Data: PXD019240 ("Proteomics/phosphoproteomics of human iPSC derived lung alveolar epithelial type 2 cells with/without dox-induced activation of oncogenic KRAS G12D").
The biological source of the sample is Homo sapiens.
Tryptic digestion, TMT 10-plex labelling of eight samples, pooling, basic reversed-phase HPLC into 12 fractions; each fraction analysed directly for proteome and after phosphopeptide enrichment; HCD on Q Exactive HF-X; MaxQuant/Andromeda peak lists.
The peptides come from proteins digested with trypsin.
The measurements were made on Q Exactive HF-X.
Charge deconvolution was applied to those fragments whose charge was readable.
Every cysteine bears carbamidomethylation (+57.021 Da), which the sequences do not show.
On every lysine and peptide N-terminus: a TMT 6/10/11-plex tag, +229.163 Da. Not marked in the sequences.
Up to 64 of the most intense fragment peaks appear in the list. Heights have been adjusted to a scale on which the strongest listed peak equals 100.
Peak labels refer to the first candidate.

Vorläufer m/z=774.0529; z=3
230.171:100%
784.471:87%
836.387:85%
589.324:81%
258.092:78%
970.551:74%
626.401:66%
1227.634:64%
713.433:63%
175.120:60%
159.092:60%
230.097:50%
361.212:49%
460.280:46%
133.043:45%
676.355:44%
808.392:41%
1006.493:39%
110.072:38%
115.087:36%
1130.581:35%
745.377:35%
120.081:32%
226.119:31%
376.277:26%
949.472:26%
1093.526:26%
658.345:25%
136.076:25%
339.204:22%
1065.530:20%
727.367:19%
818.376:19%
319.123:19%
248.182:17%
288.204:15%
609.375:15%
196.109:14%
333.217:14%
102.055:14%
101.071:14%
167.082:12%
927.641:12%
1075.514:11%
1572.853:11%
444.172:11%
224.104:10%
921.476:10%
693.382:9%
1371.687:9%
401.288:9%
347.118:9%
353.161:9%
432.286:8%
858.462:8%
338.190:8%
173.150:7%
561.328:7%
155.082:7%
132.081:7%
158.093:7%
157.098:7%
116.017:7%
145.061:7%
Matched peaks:
y(1): 175.120
y(2): 288.204
y(3): 401.288
y(5): 626.401
y(6): 713.433
y(7): 784.471
y(8): 970.551
y(9): 1130.581
y(10): 1227.634
y(12): 1371.687
b(1): 361.212
b(2): 460.280
b(3): 589.324
b(4): 676.355
b(5): 836.387
b(6): 949.472
b(7): 1006.493
b(8): 1093.526
y(1)-NH3: 158.093
y(5)-NH3: 609.375
b(4)-H2O: 658.345
b(5)-H2O: 818.376
b(8)-H2O: 1075.514
a(1): 333.217
a(2): 432.286
a(3): 561.328
a(5): 808.392
a(6): 921.476
a(8): 1065.530
int. GS: 145.061
int. PQ: 226.119
int. PC-CO: 230.097
int. PC: 258.092
int. CW-CO: 319.123
int. PQL: 339.204
int. CW: 347.118
int. PCW: 444.172
Imm-Q: 101.071
Imm-E: 102.055
Imm-C(cam): 133.043
Imm-W: 159.092
intact tag: 230.171
Ranking:
1. MVESCLGSPCWASPQLLR, probability 0.99
Modifications: only the fixed ones; Elemental formula: C97[13C]4H163N26[15N]O29S3; Error: -0.3 ppm; Share of listed intensity explained: 81%; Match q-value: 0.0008; Organism: Homo sapiens; Residues whose order the peaks leave open: P14-Q15